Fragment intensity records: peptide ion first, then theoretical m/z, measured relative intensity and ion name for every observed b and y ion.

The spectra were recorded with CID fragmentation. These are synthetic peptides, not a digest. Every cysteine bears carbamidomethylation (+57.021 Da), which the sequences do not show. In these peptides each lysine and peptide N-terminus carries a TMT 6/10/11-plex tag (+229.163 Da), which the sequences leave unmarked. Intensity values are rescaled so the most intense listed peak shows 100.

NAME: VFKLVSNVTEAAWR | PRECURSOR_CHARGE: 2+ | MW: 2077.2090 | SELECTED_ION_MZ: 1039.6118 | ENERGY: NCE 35
329.24 12 <b1>
361.20 6 <y2>
432.24 7 <y3>
476.31 10 <b2>
503.27 54 <y4>
623.90 14 <b7(2+)>
632.32 8 <y5>
673.43 32 <b8(2+)>
723.96 29 <b9(2+)>
733.36 27 <y6>
788.48 49 <b10(2+)>
801.96 31 <y12(2+)>
824.00 98 <b11(2+)>
832.43 24 <y7>
833.56 87 <b3>
859.52 78 <b12(2+)>
875.50 100 <y13(2+)>
946.47 91 <y8>
952.56 31 <b13(2+)>
1033.51 10 <y9>
1045.72 29 <b5>
1132.57 65 <y10>
1245.66 52 <y11>
1246.79 62 <b7>
1345.86 27 <b8>
1446.91 12 <b9>
1575.95 34 <b10>
1602.92 15 <y12>
1646.99 11 <b11>
1718.03 18 <b12>
1749.98 27 <y13>
1904.10 17 <b13>

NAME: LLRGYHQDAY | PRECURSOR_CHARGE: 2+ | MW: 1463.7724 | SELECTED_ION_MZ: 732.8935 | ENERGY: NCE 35
343.25 2 <b1>
485.30 7 <b6(2+)>
549.32 12 <b7(2+)>
606.84 100 <b8(2+)>
612.44 3 <b3>
633.26 7 <y5>
642.36 25 <b9(2+)>
669.46 2 <b4>
832.52 3 <b5>
853.35 1 <y7>
969.58 5 <b6>
1122.53 3 <y9>

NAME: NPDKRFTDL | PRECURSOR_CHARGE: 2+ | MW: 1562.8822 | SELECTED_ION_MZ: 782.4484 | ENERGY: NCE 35
344.21 5 <b1>
504.81 19 <y6(2+)>
535.33 3 <b5(2+)>
556.29 33 <b3>
608.86 2 <b6(2+)>
610.85 3 <y8(2+)>
651.35 2 <y5>
659.39 4 <b7(2+)>
716.90 100 <b8(2+)>
1008.60 27 <y6>
1220.68 4 <y8>

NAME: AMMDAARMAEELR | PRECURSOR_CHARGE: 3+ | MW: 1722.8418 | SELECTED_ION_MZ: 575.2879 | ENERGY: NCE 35
175.12 3 <y1>
288.20 40 <y2>
301.21 2 <b1>
417.25 5 <y3>
432.25 3 <b2>
488.75 5 <b7(2+)>
523.77 100 <y9(2+)>
546.29 3 <y4>
554.27 4 <b8(2+)>
563.29 3 <b3>
581.29 1 <y10(2+)>
589.79 3 <b9(2+)>
617.33 5 <y5>
654.31 16 <b10(2+)>
678.32 51 <b4>
712.33 3 <y12(2+)>
718.83 74 <b11(2+)>
748.37 9 <y6>
749.35 5 <b5>
775.37 15 <b12(2+)>
820.39 2 <b6>

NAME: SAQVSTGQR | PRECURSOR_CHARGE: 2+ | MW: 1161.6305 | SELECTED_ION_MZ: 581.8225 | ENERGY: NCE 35
175.12 21 <y1>
231.13 4 <y4(2+)>
303.18 4 <y2>
317.20 32 <b1>
324.18 1 <y6(2+)>
360.20 18 <y3>
388.24 26 <b2>
423.73 5 <y8(2+)>
461.25 22 <y4>
516.30 100 <b3>
548.28 53 <y5>
615.37 91 <b4>
647.35 38 <y6>
702.40 70 <b5>
775.41 43 <y7>
803.45 39 <b6>
846.44 53 <y8>
860.47 27 <b7>
988.53 56 <b8>

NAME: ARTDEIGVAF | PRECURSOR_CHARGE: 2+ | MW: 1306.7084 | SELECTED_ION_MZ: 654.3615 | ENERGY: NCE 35
237.12 4 <y2>
301.21 3 <b1>
336.19 1 <y3>
393.21 1 <y4>
401.72 10 <b5(2+)>
457.31 2 <b2>
458.26 5 <b6(2+)>
486.77 29 <b7(2+)>
506.30 1 <y5>
536.30 78 <b8(2+)>
558.36 9 <b3>
571.82 100 <b9(2+)>
635.34 2 <y6>
673.38 12 <b4>
802.43 4 <b5>
915.51 5 <b6>
972.53 11 <b7>
1071.60 14 <b8>
1142.64 4 <b9>

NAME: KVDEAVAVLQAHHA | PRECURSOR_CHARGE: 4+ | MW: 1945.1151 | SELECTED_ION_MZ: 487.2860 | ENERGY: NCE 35
227.11 4 <y2>
282.14 1 <y5(2+)>
294.22 2 <b1(2+)>
338.68 6 <y6(2+)>
339.53 3 <y10(3+)>
364.17 5 <y3>
388.21 5 <y7(2+)>
401.27 5 <b3(2+)>
423.73 8 <y8(2+)>
435.21 13 <y4>
465.79 13 <b4(2+)>
473.27 21 <y9(2+)>
501.31 14 <b5(2+)>
550.84 25 <b6(2+)>
563.27 19 <y5>
573.31 5 <y11(2+)>
586.36 100 <b7(2+)>
587.43 13 <b1>
619.70 6 <b13(3+)>
635.89 52 <b8(2+)>
676.35 18 <y6>
686.50 1 <b2>
692.43 11 <b9(2+)>
756.46 2 <b10(2+)>
775.42 4 <y7>
791.98 2 <b11(2+)>
846.46 2 <y8>

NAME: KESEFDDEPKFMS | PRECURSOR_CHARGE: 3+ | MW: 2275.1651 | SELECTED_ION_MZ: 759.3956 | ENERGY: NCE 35
294.22 1 <b1(2+)>
358.74 9 <b2(2+)>
402.26 4 <b3(2+)>
466.78 13 <b4(2+)>
540.31 7 <b5(2+)>
541.77 3 <y7(2+)>
587.43 4 <b1>
597.82 66 <b6(2+)>
599.29 32 <y8(2+)>
655.34 100 <b7(2+)>
672.82 7 <y9(2+)>
716.47 8 <b2>
719.86 50 <b8(2+)>
741.42 5 <y4>
838.47 25 <y5>
932.55 3 <b4>
947.01 1 <b10(2+)>
967.51 14 <y6>
1082.54 11 <y7>
1194.64 1 <b6>
1197.57 3 <y8>
1309.67 1 <b7>
1438.71 1 <b8>

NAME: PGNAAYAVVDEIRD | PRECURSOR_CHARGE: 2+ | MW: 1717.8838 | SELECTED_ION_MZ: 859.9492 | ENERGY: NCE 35
403.23 33 <y3>
458.74 11 <y8(2+)>
498.29 22 <b3>
532.27 44 <y4>
569.32 11 <b4>
640.36 22 <b5>
647.30 11 <y5>
696.84 11 <y13(2+)>
746.37 100 <y6>
793.43 89 <b13(2+)>
803.42 78 <b6>
874.46 33 <b7>
973.53 33 <b8>
1072.60 11 <b9>
1079.54 22 <y9>
1150.57 22 <y10>
1187.63 78 <b10>
1221.61 22 <y11>
1316.67 33 <b11>

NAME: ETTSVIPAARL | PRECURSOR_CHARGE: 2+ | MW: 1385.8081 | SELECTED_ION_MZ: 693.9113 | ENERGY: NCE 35
288.20 2 <y2>
359.24 18 <y3>
430.28 2 <y4>
460.26 19 <b2>
464.28 1 <y9(2+)>
527.33 40 <y5>
561.31 11 <b3>
628.36 72 <b10(2+)>
640.41 21 <y6>
648.34 20 <b4>
739.48 10 <y7>
747.41 59 <b5>
826.51 20 <y8>
860.49 100 <b6>
927.56 30 <y9>
957.55 1 <b7>
1028.61 33 <y10>
1099.62 6 <b9>

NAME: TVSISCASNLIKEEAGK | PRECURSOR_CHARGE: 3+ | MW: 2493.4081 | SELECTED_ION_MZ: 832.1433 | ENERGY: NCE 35
331.22 22 <b1>
376.28 18 <y1>
430.29 28 <b2>
433.30 29 <y2>
504.33 45 <y3>
517.32 41 <b3>
560.34 38 <y6(2+)>
616.88 23 <y7(2+)>
630.40 30 <b4>
633.38 45 <y4>
673.43 27 <y8(2+)>
717.43 22 <b5>
730.45 20 <y9(2+)>
762.42 53 <y5>
773.96 33 <y10(2+)>
809.48 29 <y11(2+)>
867.01 70 <b12(2+)>
877.47 14 <b6>
889.50 29 <y12(2+)>
931.53 67 <b13(2+)>
933.01 70 <y13(2+)>
948.50 17 <b7>
989.56 37 <y14(2+)>
996.05 100 <b14(2+)>
1031.57 44 <b15(2+)>
1033.07 68 <y15(2+)>
1035.53 13 <b8>
1060.08 14 <b16(2+)>
1082.61 75 <y16(2+)>
1119.68 51 <y6>
1149.58 22 <b9>
1232.76 22 <y7>
1262.66 17 <b10>
1345.85 6 <y8>
1375.75 14 <b11>
1459.89 4 <y9>
1546.92 4 <y10>
1617.96 3 <y11>
1733.00 2 <b12>
1865.02 2 <y13>

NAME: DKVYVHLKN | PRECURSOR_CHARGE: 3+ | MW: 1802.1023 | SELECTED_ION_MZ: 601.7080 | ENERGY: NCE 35
345.20 23 <b1>
351.73 12 <b2(2+)>
370.73 13 <y4(2+)>
401.27 22 <b3(2+)>
420.27 5 <y5(2+)>
482.80 100 <b4(2+)>
490.32 37 <y2>
501.80 14 <y6(2+)>
532.33 91 <b5(2+)>
551.33 16 <y7(2+)>
603.40 1 <y3>
657.40 24 <b7(2+)>
702.46 3 <b2>
729.96 31 <y8(2+)>
740.46 33 <y4>
801.52 8 <b3>
836.03 4 <b8(2+)>
839.53 11 <y5>
964.59 9 <b4>
1002.59 6 <y6>
1063.66 12 <b5>
1101.66 1 <y7>
1200.71 1 <b6>

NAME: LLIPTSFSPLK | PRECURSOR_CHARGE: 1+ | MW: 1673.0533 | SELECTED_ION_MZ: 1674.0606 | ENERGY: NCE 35
569.42 17 <b3>
586.41 15 <y3>
673.44 11 <y4>
767.52 3 <b5>
820.51 4 <y5>
854.55 4 <b6>
907.55 9 <y6>
1001.62 5 <b7>
1008.59 1 <y7>
1088.66 20 <b8>
1105.65 100 <y8>
1218.73 13 <y9>
1298.79 14 <b10>
1331.81 15 <y10>